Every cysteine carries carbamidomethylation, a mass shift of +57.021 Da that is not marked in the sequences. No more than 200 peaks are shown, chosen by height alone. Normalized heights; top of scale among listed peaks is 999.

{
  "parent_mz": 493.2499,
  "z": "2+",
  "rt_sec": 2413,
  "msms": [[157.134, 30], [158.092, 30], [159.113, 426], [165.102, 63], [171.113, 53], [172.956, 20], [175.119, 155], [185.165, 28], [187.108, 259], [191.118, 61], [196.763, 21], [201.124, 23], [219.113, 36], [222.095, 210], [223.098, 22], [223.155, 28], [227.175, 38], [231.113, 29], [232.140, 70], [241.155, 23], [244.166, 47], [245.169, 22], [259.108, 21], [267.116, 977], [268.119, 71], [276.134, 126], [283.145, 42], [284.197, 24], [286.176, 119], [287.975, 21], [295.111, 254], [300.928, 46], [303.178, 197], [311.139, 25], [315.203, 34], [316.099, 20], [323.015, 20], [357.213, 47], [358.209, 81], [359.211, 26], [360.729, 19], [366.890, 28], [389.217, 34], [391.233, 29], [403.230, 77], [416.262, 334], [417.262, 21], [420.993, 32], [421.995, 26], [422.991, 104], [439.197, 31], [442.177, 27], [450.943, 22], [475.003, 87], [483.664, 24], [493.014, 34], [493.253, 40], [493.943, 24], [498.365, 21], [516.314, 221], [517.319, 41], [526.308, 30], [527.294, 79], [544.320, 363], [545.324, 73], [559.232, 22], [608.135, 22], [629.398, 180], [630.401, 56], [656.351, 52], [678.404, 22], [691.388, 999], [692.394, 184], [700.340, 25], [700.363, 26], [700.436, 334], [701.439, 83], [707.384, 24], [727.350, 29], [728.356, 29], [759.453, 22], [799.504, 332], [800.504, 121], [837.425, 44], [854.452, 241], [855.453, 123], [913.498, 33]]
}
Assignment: MYFQLAGR
Estimated confidence: very strong
Mods: none; Formula: C45H68N12O11S; Calculated monoisotopic mass: 984.4851 Da; Share of listed intensity explained: 52%
Labelled peaks: 158.092 = y1-NH3, 175.119 = y1, 232.140 = y2, 267.116 = a2, 268.119 = a2 isotope, 276.134 = int. FQ, 283.145 = int. YF-CO, 295.111 = b2, 303.178 = y3, 311.139 = int. YF, 389.217 = int. FQL, 416.262 = y4, 417.262 = y4 isotope, 439.197 = int. YFQ, 442.177 = b3, 493.253 = precursor++, 527.294 = y5-NH3, 544.320 = y5, 545.324 = y5 isotope, 691.388 = y6, 692.394 = y6 isotope, 837.425 = y7-NH3, 854.452 = y7, 855.453 = y7 isotope

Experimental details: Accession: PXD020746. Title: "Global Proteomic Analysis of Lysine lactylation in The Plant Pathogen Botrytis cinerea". Proteome-wide survey of lysine lactylation in the necrotrophic plant pathogen Botrytis cinerea. Mycelial proteins from a pooled set of cultures were digested, lactylated peptides were enriched with a pan anti-lactyllysine antibody and identified by LC-MS/MS; there is no comparison between conditions. Sample details: organism: Botrytis cinerea; strain: B05.10; material: mycelium; genotype: wild type; medium: YEPD; extract: anti-lactyllysine enriched tryptic peptides. The digestion used trypsin. Spectra were acquired by HCD fragmentation; the instrument was Q Exactive HF.